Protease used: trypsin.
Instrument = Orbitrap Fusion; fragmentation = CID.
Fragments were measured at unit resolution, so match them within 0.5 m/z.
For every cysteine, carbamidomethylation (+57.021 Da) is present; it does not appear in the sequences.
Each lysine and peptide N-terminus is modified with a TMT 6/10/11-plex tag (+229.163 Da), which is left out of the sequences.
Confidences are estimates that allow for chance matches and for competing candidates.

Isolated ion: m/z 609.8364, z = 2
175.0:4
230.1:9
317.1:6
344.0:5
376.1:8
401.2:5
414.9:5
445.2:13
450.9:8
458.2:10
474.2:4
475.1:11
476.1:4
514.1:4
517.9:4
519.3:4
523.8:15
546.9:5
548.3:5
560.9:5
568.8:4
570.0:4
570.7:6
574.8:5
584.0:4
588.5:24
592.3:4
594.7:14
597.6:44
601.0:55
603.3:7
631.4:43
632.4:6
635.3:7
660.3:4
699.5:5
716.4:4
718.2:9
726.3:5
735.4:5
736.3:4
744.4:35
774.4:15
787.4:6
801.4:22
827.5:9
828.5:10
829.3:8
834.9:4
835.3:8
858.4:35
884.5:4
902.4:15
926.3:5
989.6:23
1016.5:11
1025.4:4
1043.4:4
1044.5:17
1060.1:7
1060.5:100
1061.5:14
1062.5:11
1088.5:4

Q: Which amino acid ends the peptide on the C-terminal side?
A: R = arginine.

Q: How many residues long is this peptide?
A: 8 residues long.

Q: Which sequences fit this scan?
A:
* SQWLGGWR	near certain

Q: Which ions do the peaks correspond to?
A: 175.0 y1, 475.1 y4, 774.4 y6, 902.4 y7, 317.1 b1, 445.2 b2, 631.4 b3, 744.4 b4, 801.4 b5, 858.4 b6, 1044.5 b7, 401.2 y3-NH3, 458.2 y4-NH3, 726.3 b4-H2O, 603.3 a3, 716.4 a4, 1016.5 a7, 601.0 prec-H2O^2+, 476.1 y4 M+1, 632.4 b3 M+1

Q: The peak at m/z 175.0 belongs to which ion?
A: Assignment for m/z 175.0: y1, i.e. the last residue (R), charge 1+.

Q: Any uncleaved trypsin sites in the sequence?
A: None present.